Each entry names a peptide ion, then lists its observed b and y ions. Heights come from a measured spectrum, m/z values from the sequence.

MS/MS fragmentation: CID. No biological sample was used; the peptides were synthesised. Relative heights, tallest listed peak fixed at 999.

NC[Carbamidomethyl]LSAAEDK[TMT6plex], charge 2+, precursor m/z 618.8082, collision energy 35
275.0808 300 b2
346.1948 10 y4^2+
376.2757 719 y1
381.7134 10 y5^2+
388.1649 529 b3
425.2294 30 y6^2+
475.1969 260 b4
481.7714 30 y7^2+
491.3027 819 y2
546.2341 160 b5
561.7867 180 y8^2+
691.3824 819 y4
746.3138 310 b7
762.4195 480 y5
849.4515 999 y6
861.3407 220 b8
962.5356 390 y7

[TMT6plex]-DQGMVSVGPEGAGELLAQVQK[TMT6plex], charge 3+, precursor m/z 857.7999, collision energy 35
345.1971 310 b1
376.2757 689 y1
458.2949 103 y6^2+
473.2557 207 b2
504.3343 999 y2
514.8369 69 y7^2+
603.4027 517 y3
607.8690 103 y9^2+
661.3177 172 b4
671.8983 103 y11^2+
731.4613 723 y4
760.3861 861 b5
784.9459 723 y13^2+
802.4984 723 y5
813.4567 172 y14^2+
847.4181 241 b6
915.5825 344 y6
946.4865 965 b7
956.0411 103 y17^2+
1003.5080 276 b8
1021.5613 103 y18^2+
1028.6665 69 y7
1050.0720 103 y19^2+
1100.5608 103 b9
1114.1013 172 y20^2+
1157.7091 34 y8
1229.6034 103 b10
1286.6249 34 b11
1357.6620 138 b12
1414.6833 34 b13
1543.7260 34 b14

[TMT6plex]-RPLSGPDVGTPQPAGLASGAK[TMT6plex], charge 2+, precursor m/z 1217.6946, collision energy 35
376.2757 80 y1
386.2713 50 b1
447.3128 60 y2
504.3343 80 y3
591.3663 120 y4
596.4081 20 b3
662.4034 110 y5
663.8826 30 y12^2+
683.4402 20 b4
740.4617 20 b5
741.9275 10 y14^2+
775.4875 50 y6
801.9437 30 b14^2+
830.4544 10 b15^2+
832.5090 110 y7
837.5144 20 b6
847.9673 40 y16^2+
886.9965 30 b16^2+
903.5461 30 y8
922.5150 60 b17^2+
952.5413 999 b7
966.0310 10 b18^2+
976.5361 20 y19^2+
994.5417 20 b19^2+
1000.5989 370 y9
1025.0625 30 y20^2+
1030.0603 20 b20^2+
1051.6097 110 b8
1108.6312 40 b9
1128.6575 40 y10
1209.6790 20 b10
1225.7102 150 y11
1306.7317 10 b11
1326.7579 40 y12
1383.7793 130 y13
1434.7903 170 b12
1482.8478 589 y14
1531.8430 10 b13
1597.8748 10 y15
1602.8801 60 b14
1659.9016 30 b15
1694.9275 30 y16
1751.9490 20 y17
1772.9856 30 b16
1838.9810 20 y18
1844.0227 60 b17
1931.0548 20 b18
1988.0763 30 b19